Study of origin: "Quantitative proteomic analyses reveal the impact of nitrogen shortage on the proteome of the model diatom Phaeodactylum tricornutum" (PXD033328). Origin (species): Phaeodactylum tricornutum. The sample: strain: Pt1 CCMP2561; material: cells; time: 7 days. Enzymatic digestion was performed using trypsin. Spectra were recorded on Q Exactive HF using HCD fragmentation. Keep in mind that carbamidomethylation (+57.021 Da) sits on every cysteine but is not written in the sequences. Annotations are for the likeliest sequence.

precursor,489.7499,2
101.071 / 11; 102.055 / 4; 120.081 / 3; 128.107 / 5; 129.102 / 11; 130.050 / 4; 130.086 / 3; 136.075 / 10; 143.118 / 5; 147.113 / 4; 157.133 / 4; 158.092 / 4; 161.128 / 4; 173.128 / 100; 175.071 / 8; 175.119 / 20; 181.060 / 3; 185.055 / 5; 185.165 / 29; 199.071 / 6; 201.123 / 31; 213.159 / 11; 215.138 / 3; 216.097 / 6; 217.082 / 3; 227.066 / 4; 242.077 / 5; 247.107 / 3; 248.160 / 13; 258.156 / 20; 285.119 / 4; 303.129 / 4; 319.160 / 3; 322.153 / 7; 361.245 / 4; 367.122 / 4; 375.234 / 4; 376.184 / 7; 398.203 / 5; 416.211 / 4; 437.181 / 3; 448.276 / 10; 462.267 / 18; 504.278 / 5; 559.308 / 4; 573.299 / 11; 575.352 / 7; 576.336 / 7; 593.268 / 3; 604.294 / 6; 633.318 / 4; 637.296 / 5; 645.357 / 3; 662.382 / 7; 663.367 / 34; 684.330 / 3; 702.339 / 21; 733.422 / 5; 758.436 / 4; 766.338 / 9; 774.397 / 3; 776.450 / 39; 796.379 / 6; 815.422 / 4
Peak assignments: 175.119 (y(1) +R), 375.234 (y(3) +SI), 462.267 (y(4) +S), 575.352 (y(5) +L), 662.382 (y(6) +S), 733.422 (y(7) +A), 158.092 (y(1)-NH3), 645.357 (y(6)-NH3), 416.211 (y(8)-NH3²⁺), 227.066 (b(2)-H2O), 102.055 (a(1)), 217.082 (a(2))
Matches:
  EDASLSSIR via the M+1 peak (0.85)
Modifications: none; Calculated mass: 976.4825 Da; Bond coverage: 6 of 8; Order taken from the database: E1-D2, S7-I8
Likely co-fragmented peptide: DSGIDLGGDK (2+), giving 147.113 (y(1)), 319.160 (y(3)), 376.184 (y(4)), 604.294 (y(6)), 774.397 (y(8))